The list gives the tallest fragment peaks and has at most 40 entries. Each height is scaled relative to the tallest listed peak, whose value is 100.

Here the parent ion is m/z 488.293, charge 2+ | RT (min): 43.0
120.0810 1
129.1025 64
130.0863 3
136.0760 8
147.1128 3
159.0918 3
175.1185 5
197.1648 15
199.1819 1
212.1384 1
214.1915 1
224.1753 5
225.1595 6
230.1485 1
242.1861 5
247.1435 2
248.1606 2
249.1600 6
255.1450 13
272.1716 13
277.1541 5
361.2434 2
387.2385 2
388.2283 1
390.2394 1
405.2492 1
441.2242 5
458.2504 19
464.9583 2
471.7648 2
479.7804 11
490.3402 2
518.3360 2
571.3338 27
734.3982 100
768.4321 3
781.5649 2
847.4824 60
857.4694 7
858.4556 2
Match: KLYLWPR
ID confidence: 0.99
Also possible: nothing close
Mods: none
Chemical formula: C49H74N12O9
Calculated mass: 974.5702 Da
Cleavages seen: 6 of 6
Protein match: DNA repair endonuclease XPF (ERCC4, Q92889)
Residues: 189-195
Species: Homo sapiens
Residues the ladder does not order: none
Assignments: 734.3982 [y5] | 847.4824 [y6] | 571.3338 [y4] | 458.2504 [y3] | 272.1716 [y2] | 255.1450 [y2-NH3] | 479.7804 [precursor-NH3^2+] | 136.0760 [immonium Y] | 249.1600 [internal LY-CO] | 225.1595 [b2-NH3] | 277.1541 [internal LY] | 242.1861 [b2] | 224.1753 [b2-H2O] | 441.2242 [y3-NH3] | 175.1185 [y1] | 159.0918 [immonium W] | 387.2385 [b3-H2O] | 518.3360 [b4] | 490.3402 [a4] | 405.2492 [b3] | 390.2394 [internal LYL] | 214.1915 [a2]

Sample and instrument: Sample: Homo sapiens. Cleavage enzyme: trypsin. Fragmentation mode: HCD.